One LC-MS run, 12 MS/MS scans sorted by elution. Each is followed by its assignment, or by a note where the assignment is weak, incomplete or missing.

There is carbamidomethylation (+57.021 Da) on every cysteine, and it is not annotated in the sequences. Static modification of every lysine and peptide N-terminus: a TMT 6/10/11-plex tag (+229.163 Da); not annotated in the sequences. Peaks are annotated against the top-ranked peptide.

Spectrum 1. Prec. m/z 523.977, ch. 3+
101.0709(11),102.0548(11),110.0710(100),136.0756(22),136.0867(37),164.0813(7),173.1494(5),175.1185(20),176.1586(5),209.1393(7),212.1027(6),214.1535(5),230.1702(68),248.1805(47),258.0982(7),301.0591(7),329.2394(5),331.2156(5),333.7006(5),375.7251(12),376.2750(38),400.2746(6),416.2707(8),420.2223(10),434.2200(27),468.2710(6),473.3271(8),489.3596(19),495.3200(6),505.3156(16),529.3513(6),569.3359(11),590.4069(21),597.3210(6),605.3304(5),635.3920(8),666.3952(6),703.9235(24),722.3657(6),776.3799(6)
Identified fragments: no assignments
Peptide candidates: no peptide assigned

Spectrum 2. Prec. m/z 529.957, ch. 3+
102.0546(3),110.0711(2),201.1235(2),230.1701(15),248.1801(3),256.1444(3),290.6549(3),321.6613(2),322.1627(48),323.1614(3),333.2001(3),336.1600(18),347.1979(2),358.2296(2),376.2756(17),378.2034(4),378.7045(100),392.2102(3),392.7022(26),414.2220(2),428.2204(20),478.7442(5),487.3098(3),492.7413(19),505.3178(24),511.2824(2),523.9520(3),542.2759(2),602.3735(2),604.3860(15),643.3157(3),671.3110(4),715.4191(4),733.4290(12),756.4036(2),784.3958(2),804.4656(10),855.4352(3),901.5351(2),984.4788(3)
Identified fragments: no assignments
Peptide candidates: none found

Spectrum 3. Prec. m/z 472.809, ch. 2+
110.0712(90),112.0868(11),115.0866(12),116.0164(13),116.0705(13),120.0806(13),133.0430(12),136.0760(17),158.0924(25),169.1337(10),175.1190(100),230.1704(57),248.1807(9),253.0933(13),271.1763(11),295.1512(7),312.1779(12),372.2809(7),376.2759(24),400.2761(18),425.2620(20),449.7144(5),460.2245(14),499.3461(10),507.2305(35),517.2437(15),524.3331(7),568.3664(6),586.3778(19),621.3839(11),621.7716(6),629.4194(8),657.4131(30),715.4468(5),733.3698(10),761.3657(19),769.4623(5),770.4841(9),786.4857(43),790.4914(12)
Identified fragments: no assignments
Peptide candidates: no peptide assigned
A peptide near this m/z would explain some peaks: DDGPFHDPCPVIHR (4+, m/z 473.48): 175.1190 = y1 | 312.1779 = y2 | 425.2620 = y3 | 460.2245 = b2 | 517.2437 = b3 | 524.3331 = y4 | 621.3839 = y5 | 761.3657 = b5

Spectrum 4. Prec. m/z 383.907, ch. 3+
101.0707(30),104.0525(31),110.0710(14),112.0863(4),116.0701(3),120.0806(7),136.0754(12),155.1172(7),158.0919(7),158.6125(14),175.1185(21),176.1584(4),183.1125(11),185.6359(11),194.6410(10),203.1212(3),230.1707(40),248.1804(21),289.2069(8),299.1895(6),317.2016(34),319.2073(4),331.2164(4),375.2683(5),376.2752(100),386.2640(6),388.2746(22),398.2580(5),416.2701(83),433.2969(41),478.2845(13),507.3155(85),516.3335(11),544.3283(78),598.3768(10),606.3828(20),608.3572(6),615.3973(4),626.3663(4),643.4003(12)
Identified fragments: no assignments
Peptide candidates: none found

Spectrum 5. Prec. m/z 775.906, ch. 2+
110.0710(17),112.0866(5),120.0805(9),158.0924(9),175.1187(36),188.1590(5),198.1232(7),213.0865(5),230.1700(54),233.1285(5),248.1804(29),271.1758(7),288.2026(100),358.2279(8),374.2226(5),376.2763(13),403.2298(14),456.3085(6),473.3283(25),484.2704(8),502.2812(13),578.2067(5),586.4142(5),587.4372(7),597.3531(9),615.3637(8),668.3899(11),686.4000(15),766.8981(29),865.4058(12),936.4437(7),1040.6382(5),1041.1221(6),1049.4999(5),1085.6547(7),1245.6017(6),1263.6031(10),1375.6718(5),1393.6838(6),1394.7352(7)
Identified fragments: no assignments
Peptide candidates: unknown

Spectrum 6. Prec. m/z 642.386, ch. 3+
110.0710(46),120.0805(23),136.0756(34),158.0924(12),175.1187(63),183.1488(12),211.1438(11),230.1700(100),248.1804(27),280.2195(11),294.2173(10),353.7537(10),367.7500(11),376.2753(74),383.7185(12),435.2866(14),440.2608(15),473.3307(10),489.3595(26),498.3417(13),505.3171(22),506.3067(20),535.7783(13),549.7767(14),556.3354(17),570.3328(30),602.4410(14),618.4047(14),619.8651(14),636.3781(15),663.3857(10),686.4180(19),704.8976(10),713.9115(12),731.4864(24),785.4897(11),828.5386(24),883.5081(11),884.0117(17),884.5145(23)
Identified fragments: no assignments
Peptide candidates: none found

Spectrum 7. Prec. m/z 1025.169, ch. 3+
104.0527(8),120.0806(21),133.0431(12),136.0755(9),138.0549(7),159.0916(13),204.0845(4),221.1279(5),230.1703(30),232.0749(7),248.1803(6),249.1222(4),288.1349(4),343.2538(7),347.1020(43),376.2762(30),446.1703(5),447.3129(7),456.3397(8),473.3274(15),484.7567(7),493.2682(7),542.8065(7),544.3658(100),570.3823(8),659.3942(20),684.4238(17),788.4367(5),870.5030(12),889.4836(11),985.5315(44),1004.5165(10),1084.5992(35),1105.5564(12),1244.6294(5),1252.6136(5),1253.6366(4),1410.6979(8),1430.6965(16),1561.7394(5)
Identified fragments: no assignments
Peptide candidates: no confident match
A peptide near this m/z would explain some peaks: LLNNWDVCADMVGTFTDTEDPAK (3+, m/z 1024.17): 376.2762 = y1 | 447.3129 = y2 | 456.3397 = b2 | 544.3658 = y3 | 570.3823 = b3 | 659.3942 = y4 | 684.4238 = b4 | 788.4367 = y5 | 870.5030 = b5 | 889.4836 = y6 | 985.5315 = b6 | 1004.5165 = y7 | 1084.5992 = b7 | 1105.5564 = y8 | 1244.6294 = b8 | 1410.6979 = y11 | 1430.6965 = b10 | 1561.7394 = b11

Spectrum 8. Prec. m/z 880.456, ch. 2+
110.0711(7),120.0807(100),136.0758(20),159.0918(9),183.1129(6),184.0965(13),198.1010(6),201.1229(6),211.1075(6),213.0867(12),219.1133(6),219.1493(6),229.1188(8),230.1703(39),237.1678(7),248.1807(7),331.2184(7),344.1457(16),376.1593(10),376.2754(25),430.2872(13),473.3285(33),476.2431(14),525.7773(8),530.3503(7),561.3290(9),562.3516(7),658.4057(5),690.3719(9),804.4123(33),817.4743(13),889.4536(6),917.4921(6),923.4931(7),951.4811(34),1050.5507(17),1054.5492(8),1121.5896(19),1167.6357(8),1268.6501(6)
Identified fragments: no assignments
Peptide candidates: no confident match

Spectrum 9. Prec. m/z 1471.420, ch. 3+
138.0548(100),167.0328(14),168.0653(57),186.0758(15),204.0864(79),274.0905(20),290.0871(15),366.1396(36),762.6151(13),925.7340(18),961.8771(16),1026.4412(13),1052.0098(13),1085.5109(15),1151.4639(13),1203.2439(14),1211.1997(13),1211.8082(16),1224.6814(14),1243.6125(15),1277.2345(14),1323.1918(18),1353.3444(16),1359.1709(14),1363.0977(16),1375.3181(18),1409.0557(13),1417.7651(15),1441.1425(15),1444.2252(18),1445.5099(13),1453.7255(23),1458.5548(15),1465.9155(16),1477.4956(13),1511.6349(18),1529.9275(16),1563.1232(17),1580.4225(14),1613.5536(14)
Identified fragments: no assignments
Peptide candidates: not identified

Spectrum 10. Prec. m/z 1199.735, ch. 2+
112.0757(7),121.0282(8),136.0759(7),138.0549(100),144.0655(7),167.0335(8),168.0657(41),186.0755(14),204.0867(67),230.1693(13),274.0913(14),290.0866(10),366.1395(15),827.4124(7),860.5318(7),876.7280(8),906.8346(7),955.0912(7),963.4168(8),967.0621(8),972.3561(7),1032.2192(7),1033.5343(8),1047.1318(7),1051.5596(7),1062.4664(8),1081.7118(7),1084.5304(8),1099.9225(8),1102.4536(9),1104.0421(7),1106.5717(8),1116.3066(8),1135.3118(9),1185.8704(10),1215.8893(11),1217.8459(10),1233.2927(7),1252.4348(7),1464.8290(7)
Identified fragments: no assignments
Peptide candidates: no confident match

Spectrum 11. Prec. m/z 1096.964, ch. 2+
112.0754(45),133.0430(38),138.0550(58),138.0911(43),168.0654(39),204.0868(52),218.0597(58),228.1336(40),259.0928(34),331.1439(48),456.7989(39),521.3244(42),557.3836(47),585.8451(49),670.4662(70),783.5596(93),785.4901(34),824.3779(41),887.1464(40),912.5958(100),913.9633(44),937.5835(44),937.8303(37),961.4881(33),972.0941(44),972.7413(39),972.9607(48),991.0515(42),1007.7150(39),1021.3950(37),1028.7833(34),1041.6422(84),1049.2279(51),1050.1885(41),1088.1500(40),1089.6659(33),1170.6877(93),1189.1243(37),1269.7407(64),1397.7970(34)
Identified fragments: no assignments
Peptide candidates: unknown

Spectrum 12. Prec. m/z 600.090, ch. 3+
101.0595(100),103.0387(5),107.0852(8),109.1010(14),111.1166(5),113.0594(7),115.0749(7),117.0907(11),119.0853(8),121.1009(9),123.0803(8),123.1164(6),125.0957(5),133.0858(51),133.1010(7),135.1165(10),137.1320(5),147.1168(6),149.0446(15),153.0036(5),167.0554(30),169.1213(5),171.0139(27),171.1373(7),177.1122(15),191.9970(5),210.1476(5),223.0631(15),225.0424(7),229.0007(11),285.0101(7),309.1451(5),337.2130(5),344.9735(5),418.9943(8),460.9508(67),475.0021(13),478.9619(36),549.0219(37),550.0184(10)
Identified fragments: no assignments
Peptide candidates: no reliable match

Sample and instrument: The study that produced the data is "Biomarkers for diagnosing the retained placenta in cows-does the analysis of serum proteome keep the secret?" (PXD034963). The material is from Bos taurus. Sample details: material: serum; time: 12-24 h after calving; mixed groups: retained placenta and physiologic puerperium samples plus pooled internal standard. Digestion of the proteins employed trypsin. Measured on Q Exactive.